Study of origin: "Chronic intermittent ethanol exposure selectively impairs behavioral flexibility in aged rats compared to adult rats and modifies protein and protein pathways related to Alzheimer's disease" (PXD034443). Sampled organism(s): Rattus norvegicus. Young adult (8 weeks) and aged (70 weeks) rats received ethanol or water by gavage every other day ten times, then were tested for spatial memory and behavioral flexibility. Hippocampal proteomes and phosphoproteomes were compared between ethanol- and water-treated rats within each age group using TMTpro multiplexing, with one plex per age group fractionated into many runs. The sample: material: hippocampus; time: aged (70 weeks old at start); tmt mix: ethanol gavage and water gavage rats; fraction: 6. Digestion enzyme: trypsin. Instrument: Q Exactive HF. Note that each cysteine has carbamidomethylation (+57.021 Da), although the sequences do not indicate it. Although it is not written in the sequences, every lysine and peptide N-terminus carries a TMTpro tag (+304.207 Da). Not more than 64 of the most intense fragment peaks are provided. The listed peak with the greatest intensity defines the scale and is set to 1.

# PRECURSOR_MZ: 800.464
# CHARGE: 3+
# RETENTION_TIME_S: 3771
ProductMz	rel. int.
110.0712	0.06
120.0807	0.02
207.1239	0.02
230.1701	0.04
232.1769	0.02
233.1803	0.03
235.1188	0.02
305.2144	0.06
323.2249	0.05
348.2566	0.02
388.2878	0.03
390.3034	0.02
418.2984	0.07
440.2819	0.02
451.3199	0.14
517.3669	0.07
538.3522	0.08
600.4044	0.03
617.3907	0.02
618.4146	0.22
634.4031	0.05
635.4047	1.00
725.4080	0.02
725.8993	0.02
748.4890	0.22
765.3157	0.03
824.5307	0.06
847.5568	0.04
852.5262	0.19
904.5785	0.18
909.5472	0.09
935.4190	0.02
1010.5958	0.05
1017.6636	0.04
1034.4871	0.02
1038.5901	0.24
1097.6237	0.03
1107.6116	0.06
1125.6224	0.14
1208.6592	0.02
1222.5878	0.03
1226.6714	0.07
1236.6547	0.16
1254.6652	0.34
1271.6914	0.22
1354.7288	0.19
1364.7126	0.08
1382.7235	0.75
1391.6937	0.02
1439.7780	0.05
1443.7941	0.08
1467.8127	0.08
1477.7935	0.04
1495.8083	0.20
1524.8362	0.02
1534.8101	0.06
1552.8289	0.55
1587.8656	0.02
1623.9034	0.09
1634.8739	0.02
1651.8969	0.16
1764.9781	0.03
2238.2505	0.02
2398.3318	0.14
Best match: LVTPHGESEQIGVIPSK - very high
Chemical formula: C95[13C]14H181N23[15N]4O32; Calculated mass: 2398.3717 Da; Share of listed intensity explained: 86%; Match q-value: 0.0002; Source protein: Disks large homolog 3 (Dlg3, Q62936); Organism: Rattus norvegicus; Observed mass: 2398.370 Da; Residues whose order the peaks leave open: P4-H5
Peak assignments: y1 = 451.3199, y2 = 538.3522, y3 = 635.4047, y4 = 748.4890, y5 = 847.5568, y6 = 904.5785, y7 = 1017.6636, b1 = 418.2984, b2 = 517.3669, b3 = 618.4146, b5 = 852.5262, b6 = 909.5472, b7 = 1038.5901, b8 = 1125.6224, b9 = 1254.6652, b10 = 1382.7235, b11 = 1495.8083, b12 = 1552.8289, b13 = 1651.8969, b14 = 1764.9781, y3-H2O = 617.3907, b3-H2O = 600.4044, b8-H2O = 1107.6116, b9-H2O = 1236.6547, b10-H2O = 1364.7126, b11-H2O = 1477.7935, b12-H2O = 1534.8101, b13-NH3 = 1634.8739, a1 = 390.3034, a5 = 824.5307, a7 = 1010.5958, a8 = 1097.6237, a9 = 1226.6714, a10 = 1354.7288, a11 = 1467.8127, a12 = 1524.8362, a13 = 1623.9034, int. PH-CO = 207.1239, int. PH = 235.1188, H immonium = 110.0712, tag ion = 305.2144